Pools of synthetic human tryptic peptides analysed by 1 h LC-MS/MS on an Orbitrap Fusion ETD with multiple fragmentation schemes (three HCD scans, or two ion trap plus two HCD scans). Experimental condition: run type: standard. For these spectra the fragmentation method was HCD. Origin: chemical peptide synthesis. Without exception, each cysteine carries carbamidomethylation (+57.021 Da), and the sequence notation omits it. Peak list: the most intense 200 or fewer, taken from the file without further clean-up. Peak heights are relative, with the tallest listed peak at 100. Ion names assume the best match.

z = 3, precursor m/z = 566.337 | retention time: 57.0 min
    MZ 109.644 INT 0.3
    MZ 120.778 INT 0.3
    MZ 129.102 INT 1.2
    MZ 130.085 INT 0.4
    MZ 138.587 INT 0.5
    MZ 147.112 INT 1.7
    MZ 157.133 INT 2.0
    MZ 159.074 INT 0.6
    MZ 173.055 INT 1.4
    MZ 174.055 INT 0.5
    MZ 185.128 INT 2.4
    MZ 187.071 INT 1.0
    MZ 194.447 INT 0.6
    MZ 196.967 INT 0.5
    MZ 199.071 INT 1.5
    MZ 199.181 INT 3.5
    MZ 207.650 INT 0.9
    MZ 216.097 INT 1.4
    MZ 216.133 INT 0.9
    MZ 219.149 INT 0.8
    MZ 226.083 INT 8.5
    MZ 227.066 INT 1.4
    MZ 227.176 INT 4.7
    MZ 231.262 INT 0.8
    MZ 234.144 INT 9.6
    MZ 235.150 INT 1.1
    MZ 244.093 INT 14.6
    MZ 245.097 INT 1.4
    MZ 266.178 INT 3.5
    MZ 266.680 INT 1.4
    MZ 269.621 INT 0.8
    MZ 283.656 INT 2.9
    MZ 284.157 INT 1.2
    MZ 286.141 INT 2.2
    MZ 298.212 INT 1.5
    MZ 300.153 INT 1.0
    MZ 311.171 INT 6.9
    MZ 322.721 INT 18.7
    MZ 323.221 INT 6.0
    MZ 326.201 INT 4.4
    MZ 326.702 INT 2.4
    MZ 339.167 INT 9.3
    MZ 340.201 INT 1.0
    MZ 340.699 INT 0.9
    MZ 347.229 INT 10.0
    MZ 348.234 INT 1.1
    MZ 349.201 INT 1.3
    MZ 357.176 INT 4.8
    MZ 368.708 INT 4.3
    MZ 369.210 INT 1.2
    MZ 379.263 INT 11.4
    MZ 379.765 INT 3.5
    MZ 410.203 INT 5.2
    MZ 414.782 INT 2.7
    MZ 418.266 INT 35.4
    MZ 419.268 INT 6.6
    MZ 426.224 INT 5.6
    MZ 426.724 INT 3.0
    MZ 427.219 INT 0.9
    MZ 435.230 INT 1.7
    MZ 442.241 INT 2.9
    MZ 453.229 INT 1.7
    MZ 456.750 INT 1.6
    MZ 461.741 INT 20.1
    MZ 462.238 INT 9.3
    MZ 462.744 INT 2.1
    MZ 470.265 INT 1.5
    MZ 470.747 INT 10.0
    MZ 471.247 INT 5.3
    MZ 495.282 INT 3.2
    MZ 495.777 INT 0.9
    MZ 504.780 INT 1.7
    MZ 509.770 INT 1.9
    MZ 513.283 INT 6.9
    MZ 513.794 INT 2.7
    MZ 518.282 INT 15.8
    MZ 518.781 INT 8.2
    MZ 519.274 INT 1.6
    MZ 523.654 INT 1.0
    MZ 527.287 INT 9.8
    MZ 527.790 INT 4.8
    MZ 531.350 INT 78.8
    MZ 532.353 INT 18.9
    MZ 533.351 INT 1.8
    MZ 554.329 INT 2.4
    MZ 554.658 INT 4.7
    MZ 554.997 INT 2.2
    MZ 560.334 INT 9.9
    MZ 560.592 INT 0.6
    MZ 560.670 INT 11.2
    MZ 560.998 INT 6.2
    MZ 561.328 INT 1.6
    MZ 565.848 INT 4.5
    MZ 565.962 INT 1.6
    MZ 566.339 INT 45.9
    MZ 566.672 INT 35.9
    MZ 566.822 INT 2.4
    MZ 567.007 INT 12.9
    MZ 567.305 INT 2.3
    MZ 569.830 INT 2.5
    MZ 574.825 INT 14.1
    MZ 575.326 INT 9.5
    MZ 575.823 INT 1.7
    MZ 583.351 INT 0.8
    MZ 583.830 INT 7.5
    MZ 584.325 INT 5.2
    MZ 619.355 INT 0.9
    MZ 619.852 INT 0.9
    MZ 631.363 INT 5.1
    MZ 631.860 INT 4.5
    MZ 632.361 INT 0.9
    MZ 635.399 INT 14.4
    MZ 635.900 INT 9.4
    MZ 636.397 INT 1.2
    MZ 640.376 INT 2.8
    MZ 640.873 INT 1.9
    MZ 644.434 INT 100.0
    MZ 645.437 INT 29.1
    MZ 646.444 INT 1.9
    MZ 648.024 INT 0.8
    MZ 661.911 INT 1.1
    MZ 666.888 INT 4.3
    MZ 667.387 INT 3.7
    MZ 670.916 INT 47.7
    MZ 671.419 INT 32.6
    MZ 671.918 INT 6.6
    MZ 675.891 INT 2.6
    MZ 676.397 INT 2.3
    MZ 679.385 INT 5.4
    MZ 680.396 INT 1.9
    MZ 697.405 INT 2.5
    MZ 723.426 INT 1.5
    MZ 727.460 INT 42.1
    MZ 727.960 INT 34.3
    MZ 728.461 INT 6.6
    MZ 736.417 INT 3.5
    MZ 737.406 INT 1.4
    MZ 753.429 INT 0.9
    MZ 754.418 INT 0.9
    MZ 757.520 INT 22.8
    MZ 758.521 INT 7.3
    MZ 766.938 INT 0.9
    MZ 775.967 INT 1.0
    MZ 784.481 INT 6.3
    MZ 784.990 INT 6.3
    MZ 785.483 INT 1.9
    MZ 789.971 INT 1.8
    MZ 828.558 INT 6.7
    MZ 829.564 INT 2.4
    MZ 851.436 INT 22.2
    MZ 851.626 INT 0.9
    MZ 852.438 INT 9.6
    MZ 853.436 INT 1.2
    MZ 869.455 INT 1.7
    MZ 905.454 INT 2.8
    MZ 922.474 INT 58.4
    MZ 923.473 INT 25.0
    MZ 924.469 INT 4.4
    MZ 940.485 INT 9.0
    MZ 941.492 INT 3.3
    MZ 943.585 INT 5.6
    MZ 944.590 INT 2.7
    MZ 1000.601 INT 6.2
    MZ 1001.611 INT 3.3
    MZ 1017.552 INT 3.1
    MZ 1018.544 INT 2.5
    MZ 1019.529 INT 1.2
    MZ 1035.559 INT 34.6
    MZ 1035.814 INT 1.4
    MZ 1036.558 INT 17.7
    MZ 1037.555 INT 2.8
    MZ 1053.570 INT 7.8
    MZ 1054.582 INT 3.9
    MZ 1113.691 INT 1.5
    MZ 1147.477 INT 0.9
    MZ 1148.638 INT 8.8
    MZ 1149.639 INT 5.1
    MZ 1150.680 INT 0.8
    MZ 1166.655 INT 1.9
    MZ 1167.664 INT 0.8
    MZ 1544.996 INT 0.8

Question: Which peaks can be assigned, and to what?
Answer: 147.11: y1 | 234.14: y2 | 347.23: y3 | 418.27: y4 | 531.35: y5 | 266.18: y5^2 | 644.43: y6 | 322.72: y6^2 | 757.52: y7 | 379.26: y7^2 | 828.56: y8 | 414.78: y8^2 | 943.59: y9 | 1000.60: y10 | 1113.69: y11 | 635.40: y12^2 | 670.92: y13^2 | 727.46: y14^2 | 784.48: y15^2 | 244.09: b2 | 357.18: b3 | 697.41: b6 | 349.20: b6^2 | 754.42: b7 | 869.46: b8 | 435.23: b8^2 | 940.49: b9 | 470.75: b9^2 | 1053.57: b10 | 527.29: b10^2 | 1166.66: b11 | 583.83: b11^2 | 640.38: b12^2 | 675.89: b13^2 | 129.10: y1-18 | 130.09: y1-17 | 216.13: y2-18 | 661.91: y13-18^2 | 775.97: y15-17^2 | 226.08: b2-18 | 227.07: b2-17 | 339.17: b3-18 | 410.20: b4-18 | 283.66: b5-18^2 | 679.39: b6-18 | 340.20: b6-18^2 | 736.42: b7-18 | 368.71: b7-18^2 | 851.44: b8-18 | 426.22: b8-18^2 | 922.47: b9-18 | 461.74: b9-18^2 | 1035.56: b10-18 | 518.28: b10-18^2 | 1148.64: b11-18 | 574.83: b11-18^2 | 631.36: b12-18^2 | 666.89: b13-18^2 | 723.43: b14-18^2 | 766.94: b15-18^2 | 216.10: a2 | 560.33: precursor-18^3 | 566.34: precursor^3 | 157.13: int LA-28 | 173.06: int GD | 185.13: int LA | 187.07: int DA | 199.18: int LL-28 | 227.18: int LL | 286.14: int IGD | 298.21: int ALL | 442.24: int RIGD | 235.15: y2 iso1 | 245.10: b2 iso1 | 266.68: y5^2 iso1 | 284.16: b5-18^2 iso1 | 323.22: y6^2 iso1 | 340.70: b6-18^2 iso1 | 348.23: y3 iso1 | 369.21: b7-18^2 iso1 | 379.77: y7^2 iso1 | 419.27: y4 iso1 | 426.72: b8-18^2 iso1 | 471.25: b9^2 iso1 | 518.78: b10-18^2 iso1 | 527.79: b10^2 iso1 | 532.35: y5 iso1 | 560.67: precursor-18^3 iso1 | 566.67: precursor^3 iso1 | 567.01: precursor^3 iso2 | 575.33: b11-18^2 iso1 | 575.82: b11-18^2 iso2 | 631.86: b12-18^2 iso1 | 632.36: b12-18^2 iso2 | 635.90: y12^2 iso1 | 636.40: y12^2 iso2 | 640.87: b12^2 iso1 | 645.44: y6 iso1 | 646.44: y6 iso2 | 667.39: b13-18^2 iso1 | 671.42: y13^2 iso1 | 671.92: y13^2 iso2 | 676.40: b13^2 iso1 | 727.96: y14^2 iso1 | 728.46: y14^2 iso2 | 758.52: y7 iso1 | 784.99: y15^2 iso1 | 829.56: y8 iso1 | 852.44: b8-18 iso1 | 853.44: b8-18 iso2 | 923.47: b9-18 iso1 | 924.47: b9-18 iso2 | 941.49: b9 iso1 | 944.59: y9 iso1 | 1001.61: y10 iso1 | 1036.56: b10-18 iso1 | 1037.56: b10-18 iso2 | 1054.58: b10 iso1 | 1149.64: b11-18 iso1 | 1167.66: b11 iso1

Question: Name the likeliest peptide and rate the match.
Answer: ENLARIGDALLLAISK (0.99)

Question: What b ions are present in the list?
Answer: b2, b3, b6, b7, b8, b9, b10, b11, b12 and b13.

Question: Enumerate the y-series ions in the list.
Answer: y1, y2, y3, y4, y5, y6, y7, y8, y9, y10, y11, y12, y13, y14 and y15.